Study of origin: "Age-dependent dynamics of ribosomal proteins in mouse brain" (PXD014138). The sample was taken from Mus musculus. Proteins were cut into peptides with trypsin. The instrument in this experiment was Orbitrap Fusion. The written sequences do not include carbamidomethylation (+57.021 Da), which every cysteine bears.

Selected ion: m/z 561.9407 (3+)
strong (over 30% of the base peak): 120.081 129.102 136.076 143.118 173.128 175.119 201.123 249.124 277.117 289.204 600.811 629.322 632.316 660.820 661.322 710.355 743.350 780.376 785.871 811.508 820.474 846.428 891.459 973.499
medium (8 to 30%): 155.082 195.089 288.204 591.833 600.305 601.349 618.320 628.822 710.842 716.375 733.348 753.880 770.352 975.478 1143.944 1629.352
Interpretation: LSYGPEEKDM[Oxidation]IVMR
Match confidence: 0.55
Other candidates: LSYGPEEKDMIVM[Oxidation]R (0.35)
Same sequence; the site is what is uncertain.
Protein's organism: Mus musculus; Precursor neutral mass: 1682.800 Da
Peak assignments for the leading candidate: 136.08 [imm. Y], 173.13 [a2], 175.12 [y1], 201.12 [b2], 601.35 [y5-CH4SO], 628.82 [y11-CH4SO++], 632.32 [y10++], 660.82 [y11++], 661.32 [y11++ isotope], 716.38 [y6-CH4SO], 733.35 [y12-H2O++], 780.38 [y6], 785.87 [y13++], 891.46 [y7-NH3]